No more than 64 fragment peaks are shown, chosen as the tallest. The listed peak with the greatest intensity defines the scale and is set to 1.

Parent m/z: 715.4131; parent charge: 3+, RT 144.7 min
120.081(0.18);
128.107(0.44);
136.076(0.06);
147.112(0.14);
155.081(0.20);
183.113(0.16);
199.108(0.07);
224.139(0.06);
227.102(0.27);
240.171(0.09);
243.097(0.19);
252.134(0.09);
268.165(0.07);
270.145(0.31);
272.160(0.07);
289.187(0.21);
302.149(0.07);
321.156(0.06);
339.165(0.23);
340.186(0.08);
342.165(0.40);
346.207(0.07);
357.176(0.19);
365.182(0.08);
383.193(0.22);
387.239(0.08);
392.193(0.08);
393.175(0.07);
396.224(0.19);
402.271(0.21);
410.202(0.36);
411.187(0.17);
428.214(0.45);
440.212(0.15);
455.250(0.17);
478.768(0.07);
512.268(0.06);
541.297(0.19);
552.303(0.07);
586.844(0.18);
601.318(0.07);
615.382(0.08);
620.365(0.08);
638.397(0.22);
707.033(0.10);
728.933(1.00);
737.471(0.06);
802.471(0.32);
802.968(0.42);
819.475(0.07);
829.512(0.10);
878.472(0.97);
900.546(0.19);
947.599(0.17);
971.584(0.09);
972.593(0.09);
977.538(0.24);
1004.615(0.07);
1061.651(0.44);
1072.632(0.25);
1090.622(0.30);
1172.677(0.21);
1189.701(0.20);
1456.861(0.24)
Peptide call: [Acetyl]-INSAIFPGIQGGPLVHVIAAK - 90%
Chemical formula: C100H162N26O26; Theoretical neutral mass: 2143.2154 Da; Explained intensity: 59%; Bond coverage: 14 of 20; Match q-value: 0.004
Peak annotations: immonium F (120.081); a1 (128.107); y1 (147.112); int PG (155.081); b2-H2O (252.134); int PGI (268.165); b2 (270.145); y3-NH3 (272.160); y3 (289.187); int FPG (302.149); b3-H2O (339.165); b3 (357.176); int PGIQ (396.224); y4 (402.271); b4-H2O (410.202); b4-NH3 (411.187); b4 (428.214); b5 (541.297); y12-NH3(2+) (586.844); y6 (638.397); y15(2+) (728.933); y7 (737.471); y16(2+) (802.471); y16(2+) isotope (802.968); y9 (947.599); y10 (1004.615); y11 (1061.651); y12-NH3 (1172.677); y12 (1189.701); y15 (1456.861)

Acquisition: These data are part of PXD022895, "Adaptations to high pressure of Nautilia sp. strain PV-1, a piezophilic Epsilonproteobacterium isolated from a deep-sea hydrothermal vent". The sample analysed here came from Nautilia sp. PV-1. The sample: strain: PV-1; material: cells; genome: NZ_CP026530. enzyme=trypsin. These spectra were measured on Q Exactive HF.